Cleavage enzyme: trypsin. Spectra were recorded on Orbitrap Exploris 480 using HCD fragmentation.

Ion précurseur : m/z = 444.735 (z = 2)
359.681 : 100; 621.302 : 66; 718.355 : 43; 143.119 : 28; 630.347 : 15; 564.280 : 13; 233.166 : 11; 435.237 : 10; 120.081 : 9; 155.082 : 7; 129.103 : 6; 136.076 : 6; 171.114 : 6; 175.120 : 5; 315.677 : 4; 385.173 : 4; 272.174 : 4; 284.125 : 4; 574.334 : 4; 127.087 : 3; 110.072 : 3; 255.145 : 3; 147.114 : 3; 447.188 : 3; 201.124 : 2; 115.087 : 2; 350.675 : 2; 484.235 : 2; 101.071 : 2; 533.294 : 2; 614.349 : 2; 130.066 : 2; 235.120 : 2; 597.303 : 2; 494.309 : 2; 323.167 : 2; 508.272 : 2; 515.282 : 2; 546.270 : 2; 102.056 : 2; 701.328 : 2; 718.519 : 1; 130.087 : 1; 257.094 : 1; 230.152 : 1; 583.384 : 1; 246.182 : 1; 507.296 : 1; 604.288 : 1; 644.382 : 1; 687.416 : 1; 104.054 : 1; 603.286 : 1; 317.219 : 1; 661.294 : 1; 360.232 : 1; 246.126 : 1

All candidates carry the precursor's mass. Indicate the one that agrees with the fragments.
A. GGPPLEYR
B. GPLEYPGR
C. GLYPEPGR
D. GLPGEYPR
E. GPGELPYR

D
Matches among the b and y ions: 1 for A, 3 for B, 4 for C, 8 for D and 3 for E.

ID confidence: almost certain
Peaks accounted for: y1 175.120; y2 272.174; y3 435.237; y4 564.280; y5 621.302; y6 718.355; y6^2+ 359.681; b2 171.114; y2-17 255.145; y4-18 546.270; y5-18 603.286; y6-17 701.328; y6-18^2+ 350.675; a2 143.119; int PG-28 127.087; int PG 155.082; int PGE 284.125; int PGEY 447.188; immonium E 102.056; immonium Y 136.076